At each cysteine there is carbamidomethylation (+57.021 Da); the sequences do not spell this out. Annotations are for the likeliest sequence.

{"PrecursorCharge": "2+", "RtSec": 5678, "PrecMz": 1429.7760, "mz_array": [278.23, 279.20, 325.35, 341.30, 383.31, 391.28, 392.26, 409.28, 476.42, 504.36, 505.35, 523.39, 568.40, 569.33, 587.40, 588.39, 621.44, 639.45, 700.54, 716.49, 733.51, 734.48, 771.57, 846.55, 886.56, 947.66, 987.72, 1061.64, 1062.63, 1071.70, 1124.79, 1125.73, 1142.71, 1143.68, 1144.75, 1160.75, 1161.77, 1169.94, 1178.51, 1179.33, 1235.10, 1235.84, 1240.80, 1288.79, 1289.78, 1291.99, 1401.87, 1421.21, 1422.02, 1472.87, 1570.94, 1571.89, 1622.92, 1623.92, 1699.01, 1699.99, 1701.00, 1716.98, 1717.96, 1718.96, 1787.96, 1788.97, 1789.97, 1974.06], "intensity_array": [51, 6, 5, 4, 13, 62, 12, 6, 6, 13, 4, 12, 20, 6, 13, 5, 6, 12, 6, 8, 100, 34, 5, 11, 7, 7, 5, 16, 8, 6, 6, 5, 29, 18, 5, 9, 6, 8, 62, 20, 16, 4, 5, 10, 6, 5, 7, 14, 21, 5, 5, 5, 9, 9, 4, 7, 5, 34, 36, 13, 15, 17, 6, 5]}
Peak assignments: 733.51 y6, 1178.51 y22^2+, 391.28 b3, 278.23 b2, 1717.96 y15 isotope, 734.48 y6 isotope, 1716.98 y15, 1142.71 b11, 1788.97 y16 isotope, 1235.10 y23^2+, 1061.64 y9, 1787.96 y16, 504.36 b4, 523.39 y4, 846.55 y7, 1288.79 y11, 1160.75 y10, 1062.63 y9 isotope, 716.49 y6-17, 1401.87 y12, 886.56 b8, 947.66 y8, 1699.99 y15-17, 700.54 b6, 1071.70 b10, 1124.79 b11-18, 1289.78 y11 isotope, 409.28 y3, 476.42 a4, 1161.77 y10 isotope, 1570.94 b15, 1472.87 y13, 771.57 b7, 1701.00 y15-17 isotope, 1571.89 b15 isotope
Rank 1: YNILPVADGKAPFALQVNTLPLNFDK
ID confidence: confident
Formula: C134H208N32O37; Cleavages seen: 18 of 25; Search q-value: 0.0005; Measured neutral mass: 2857.537 Da

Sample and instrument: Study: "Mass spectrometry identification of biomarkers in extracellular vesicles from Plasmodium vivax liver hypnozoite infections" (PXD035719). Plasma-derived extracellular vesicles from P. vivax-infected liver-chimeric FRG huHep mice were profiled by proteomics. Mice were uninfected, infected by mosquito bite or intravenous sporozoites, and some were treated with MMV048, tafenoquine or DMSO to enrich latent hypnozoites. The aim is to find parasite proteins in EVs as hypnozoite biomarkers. Protein digestion was performed with trypsin. Spectra were recorded on Orbitrap Fusion Lumos using HCD fragmentation. The fragment scans are low resolution (about ±0.5 m/z).